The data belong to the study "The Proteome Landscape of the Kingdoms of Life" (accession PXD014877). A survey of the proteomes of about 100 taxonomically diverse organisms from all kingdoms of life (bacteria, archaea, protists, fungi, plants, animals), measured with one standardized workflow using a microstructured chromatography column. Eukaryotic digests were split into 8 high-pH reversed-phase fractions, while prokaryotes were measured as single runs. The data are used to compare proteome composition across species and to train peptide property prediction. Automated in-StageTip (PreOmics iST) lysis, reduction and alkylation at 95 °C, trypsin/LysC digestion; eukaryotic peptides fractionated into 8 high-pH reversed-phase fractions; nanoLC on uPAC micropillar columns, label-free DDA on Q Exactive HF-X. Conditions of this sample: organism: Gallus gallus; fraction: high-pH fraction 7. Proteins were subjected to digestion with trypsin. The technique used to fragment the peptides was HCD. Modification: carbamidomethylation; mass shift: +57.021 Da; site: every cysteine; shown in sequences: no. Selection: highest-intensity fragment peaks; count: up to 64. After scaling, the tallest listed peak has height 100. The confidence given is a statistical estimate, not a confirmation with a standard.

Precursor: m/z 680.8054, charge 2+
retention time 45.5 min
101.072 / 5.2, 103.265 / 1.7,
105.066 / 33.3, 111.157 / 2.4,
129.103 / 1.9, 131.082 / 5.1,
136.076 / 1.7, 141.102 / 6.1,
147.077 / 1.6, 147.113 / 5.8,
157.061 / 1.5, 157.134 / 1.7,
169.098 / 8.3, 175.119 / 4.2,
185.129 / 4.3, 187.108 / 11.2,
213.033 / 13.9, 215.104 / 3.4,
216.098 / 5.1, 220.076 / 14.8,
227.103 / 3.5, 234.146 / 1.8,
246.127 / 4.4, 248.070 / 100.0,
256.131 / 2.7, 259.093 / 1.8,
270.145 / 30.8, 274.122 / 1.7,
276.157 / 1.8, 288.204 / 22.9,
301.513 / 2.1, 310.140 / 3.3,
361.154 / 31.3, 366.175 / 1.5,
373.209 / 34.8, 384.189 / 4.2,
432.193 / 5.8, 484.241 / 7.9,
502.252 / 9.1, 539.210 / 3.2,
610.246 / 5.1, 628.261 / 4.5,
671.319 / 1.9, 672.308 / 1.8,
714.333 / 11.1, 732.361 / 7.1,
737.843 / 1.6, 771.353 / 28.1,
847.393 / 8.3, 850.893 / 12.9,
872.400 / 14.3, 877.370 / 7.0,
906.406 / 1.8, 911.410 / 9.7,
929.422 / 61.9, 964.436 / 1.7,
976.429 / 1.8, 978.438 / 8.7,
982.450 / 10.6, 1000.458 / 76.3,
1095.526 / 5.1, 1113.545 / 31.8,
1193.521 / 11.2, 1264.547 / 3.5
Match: SCIAGTGPDEPEK (99%)
Elemental formula: C55H89N15O23S
Matched intensity: 66%
Cleavages seen: 10 of 12
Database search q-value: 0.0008
Specificity: one end was not made by the enzyme
Fragment assignments: {"b2": 248.070, "y10": 1000.458, "y9": 929.422, "y3": 373.209, "y11": 1113.545, "b3": 361.154, "y7": 771.353, "a2": 220.076, "y8": 872.400, "y6": 714.333, "y10-H2O": 982.450, "y9-H2O": 911.410, "y4": 502.252, "y4-H2O": 484.241, "y1": 147.113, "b4": 432.193, "int(GTG)": 216.098, "y11-H2O": 1095.526, "int(CI-CO)": 246.127, "int(IA)": 185.129, "int(EP)": 227.103, "int(TGP)": 256.131, "y1-H2O": 129.103, "y2": 276.157, "int(CI)": 274.122, "int(IA-CO)": 157.134}